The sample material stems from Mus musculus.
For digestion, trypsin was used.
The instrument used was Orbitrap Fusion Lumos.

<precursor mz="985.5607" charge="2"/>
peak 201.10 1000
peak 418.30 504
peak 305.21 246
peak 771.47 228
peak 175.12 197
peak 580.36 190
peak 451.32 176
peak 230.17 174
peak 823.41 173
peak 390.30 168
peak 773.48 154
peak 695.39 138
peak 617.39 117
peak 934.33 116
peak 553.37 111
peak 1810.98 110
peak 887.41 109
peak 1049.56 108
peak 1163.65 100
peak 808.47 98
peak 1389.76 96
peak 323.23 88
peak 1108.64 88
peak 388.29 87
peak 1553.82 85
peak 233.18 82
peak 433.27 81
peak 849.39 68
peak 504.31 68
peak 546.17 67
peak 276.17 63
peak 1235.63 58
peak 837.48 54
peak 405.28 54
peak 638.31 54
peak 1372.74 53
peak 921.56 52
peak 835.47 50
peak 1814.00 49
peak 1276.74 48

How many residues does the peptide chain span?
Residues: 12.

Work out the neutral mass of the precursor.
Subtract 1.00728 from the m/z and multiply the result by 2: 1969.107 Da.

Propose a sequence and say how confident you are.
1) (tmtpro)-LYPEGGQLLDEK(tmtpro) (0.99)

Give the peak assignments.
451.32,y1
580.36,y2
695.39,y3
808.47,y4
921.56,y5
1163.65,y8
1389.76,y10
418.30,b1
1049.56,b7
1372.74,b10-H2O
390.30,a1
553.37,a2
305.21,whole tag

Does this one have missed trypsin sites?
Missed cleavages: none.

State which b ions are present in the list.
b1 and b7.

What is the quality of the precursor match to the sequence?
Against the calculated m/z of 985.5581, the error is +2.6 ppm.